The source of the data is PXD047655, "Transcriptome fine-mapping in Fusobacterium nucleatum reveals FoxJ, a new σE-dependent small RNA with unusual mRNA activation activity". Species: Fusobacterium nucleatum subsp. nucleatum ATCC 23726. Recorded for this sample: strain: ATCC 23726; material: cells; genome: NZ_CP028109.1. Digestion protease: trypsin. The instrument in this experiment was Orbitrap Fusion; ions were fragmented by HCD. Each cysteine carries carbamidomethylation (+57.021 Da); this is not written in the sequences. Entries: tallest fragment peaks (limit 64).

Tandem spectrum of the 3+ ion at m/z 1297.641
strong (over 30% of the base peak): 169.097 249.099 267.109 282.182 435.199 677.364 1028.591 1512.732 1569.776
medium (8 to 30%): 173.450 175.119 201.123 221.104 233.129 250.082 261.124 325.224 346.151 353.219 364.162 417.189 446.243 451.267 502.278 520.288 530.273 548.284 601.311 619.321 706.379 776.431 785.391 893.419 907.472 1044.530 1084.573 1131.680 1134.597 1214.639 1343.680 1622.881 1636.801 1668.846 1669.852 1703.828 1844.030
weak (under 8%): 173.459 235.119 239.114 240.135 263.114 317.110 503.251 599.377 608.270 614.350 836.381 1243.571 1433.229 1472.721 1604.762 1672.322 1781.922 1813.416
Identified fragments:
1569.776  y(13)
267.109  b(2)
249.099  b(2)-18
677.364  y(5)
282.182  internal PAI
169.097  internal PA
435.199  b(4)
353.219  internal PAIA
619.321  b(6)
417.189  b(4)-18
548.284  b(5)
1636.801  y(29)^2
1669.852  y(14) isotope
1668.846  y(14)
1044.530  y(8)
175.119  y(1)
1214.639  y(10)
907.472  y(7)
530.273  b(5)-18
776.431  y(6)
785.391  y(13)^2
601.311  b(6)-18
364.162  b(3)
1343.680  y(11)
520.288  a(5)
261.124  internal PY
451.267  y(3)
346.151  b(3)-18
233.129  internal PY-28
201.123  internal SI
1781.922  y(15)
235.119  internal HP
503.251  internal PYLE
1472.721  y(12)
1672.322  y(30)^2
239.114  a(2)
Interpretation: EHPAIAPYLEGGTSIEYSGHLVPEEGLHMVPELYR
Probability correct: 0.99
PTMs: none
Formula: C176H264N44O54S
Monoisotopic mass: 3889.8985 Da
Cleavages seen: 17 of 34
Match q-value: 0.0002
Organism: Fusobacterium nucleatum
Neutral mass: 3889.901 Da
Order not shown by the fragments: E1-H2, P7-H20, G26-L27, P31-E32, L33-Y34